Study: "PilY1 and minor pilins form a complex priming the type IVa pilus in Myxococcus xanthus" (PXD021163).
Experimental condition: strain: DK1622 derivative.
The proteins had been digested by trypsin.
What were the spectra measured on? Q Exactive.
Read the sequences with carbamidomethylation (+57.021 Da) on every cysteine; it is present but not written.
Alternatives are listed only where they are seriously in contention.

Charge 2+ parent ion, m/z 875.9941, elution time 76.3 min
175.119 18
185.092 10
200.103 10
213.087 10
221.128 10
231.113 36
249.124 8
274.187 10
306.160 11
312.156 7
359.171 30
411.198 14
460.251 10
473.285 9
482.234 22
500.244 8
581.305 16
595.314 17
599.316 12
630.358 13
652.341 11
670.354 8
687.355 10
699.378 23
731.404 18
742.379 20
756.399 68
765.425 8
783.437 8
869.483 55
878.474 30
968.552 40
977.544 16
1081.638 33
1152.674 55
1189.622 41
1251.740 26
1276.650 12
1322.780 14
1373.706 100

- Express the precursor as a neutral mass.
  (m/z − 1.00728) × 2 = 1749.974 Da.

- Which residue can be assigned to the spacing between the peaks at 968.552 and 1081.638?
  The separation is 113.086, consistent with leucine or isoleucine (L/I) at residue mass 113.084.

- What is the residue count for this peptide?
  The peptide is 20 residues long.

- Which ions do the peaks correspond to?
  y1 (175.12), y5 (473.29), y7 (699.38), y8 (756.40), y9 (869.48), y10 (968.55), y11 (1081.64), y12 (1152.67), y13 (1251.74), y14 (1322.78), b3 (200.10), b7 (500.24), b8 (599.32), b9 (670.35), b10 (783.44), b6-H2O (411.20), b7-H2O (482.23), b8-H2O (581.31), b9-H2O (652.34), b10-H2O (765.43)

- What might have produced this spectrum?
  AAGAGTAVALVIGPEGGLAR
Assignment confidence: high, 99%
Alternatives: none close

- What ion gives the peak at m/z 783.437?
  Ion: b10. m/z: 783.437. Corresponds to the first 10 residues (AAGAGTAVAL), charge 1+.

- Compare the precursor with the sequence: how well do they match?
  The mass error is 0.0 ppm, as the calculated m/z is 875.9941.

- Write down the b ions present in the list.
  b3, b7, b8, b9 and b10.